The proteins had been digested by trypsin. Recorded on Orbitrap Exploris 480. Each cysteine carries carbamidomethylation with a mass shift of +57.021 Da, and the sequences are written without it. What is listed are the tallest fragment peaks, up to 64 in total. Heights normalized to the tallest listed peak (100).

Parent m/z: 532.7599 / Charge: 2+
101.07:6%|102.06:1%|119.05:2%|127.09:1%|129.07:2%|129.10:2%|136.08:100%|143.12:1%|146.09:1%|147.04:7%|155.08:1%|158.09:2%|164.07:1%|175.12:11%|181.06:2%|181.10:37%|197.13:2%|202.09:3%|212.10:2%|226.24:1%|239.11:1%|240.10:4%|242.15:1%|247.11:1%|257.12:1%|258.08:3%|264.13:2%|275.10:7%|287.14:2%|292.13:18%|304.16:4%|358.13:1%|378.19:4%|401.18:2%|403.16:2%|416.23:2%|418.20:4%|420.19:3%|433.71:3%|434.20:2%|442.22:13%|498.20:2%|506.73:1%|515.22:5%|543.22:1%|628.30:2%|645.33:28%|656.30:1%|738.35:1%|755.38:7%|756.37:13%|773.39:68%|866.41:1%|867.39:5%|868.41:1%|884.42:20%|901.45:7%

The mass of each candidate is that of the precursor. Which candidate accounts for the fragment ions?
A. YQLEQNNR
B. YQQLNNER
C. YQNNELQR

Choose B, YQQLNNER. Matching the b and y ions to the spectrum gives 4 for A, 8 for B and 4 for C.

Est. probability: 99%
Peak assignments:
136.08 Y immonium
773.39 y6
645.33 y5
884.42 y7-NH3
292.13 b2
756.37 y6-NH3
442.22 y7-H2O++
175.12 y1
275.10 b2-NH3
901.45 y7
755.38 y6-H2O
101.07 Q immonium
515.22 y4-NH3
378.19 y6-H2O++
304.16 y2
418.20 y3
420.19 b3
264.13 a2
401.18 y3-NH3
628.30 y5-NH3
158.09 y1-NH3
287.14 y2-NH3
403.16 b3-NH3
102.06 E immonium
257.12 internal QQ
358.13 internal NNE
242.15 internal QL